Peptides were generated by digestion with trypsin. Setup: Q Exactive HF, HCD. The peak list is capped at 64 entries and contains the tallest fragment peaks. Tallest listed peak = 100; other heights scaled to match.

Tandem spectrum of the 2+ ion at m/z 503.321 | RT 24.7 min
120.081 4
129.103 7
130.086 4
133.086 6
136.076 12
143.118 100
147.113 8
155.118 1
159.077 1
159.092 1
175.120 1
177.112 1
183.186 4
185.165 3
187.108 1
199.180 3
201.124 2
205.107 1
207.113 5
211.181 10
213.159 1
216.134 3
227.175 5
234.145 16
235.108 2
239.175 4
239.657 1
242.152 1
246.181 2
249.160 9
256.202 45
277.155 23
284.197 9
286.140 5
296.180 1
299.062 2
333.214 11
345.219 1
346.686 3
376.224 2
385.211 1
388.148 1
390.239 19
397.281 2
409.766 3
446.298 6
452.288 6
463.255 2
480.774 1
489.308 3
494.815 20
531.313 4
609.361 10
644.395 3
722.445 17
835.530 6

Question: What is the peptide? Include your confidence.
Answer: [Carbamidomethyl]-LLIYLVSK, 90%

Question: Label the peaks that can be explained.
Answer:
y1-H2O: 129.103
y1-NH3: 130.086
Imm-Y: 136.076
a1: 143.118
y1: 147.113
internal LV-CO: 185.165
internal VS: 187.108
internal LI-CO: 199.180
internal LV: 213.159
y2-H2O: 216.134
internal LI: 227.175
y2: 234.145
internal IY-CO: 249.160
a2: 256.202
internal IY: 277.155
b2: 284.197
y5-H2O++: 296.180
y3: 333.214
internal YLV: 376.224
internal LIY: 390.239
b3: 397.281
y4: 446.298
internal YLVS: 463.255
internal IYLV: 489.308
y5: 609.361
y6: 722.445
y7: 835.530

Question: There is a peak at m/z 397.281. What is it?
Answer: m/z 397.281 = b3; the first 3 residues (LLI), charge 1+.

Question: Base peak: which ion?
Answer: m/z 143.118 = a1; the first residue (L), charge 1+, minus CO.

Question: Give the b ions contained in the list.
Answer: b2 and b3.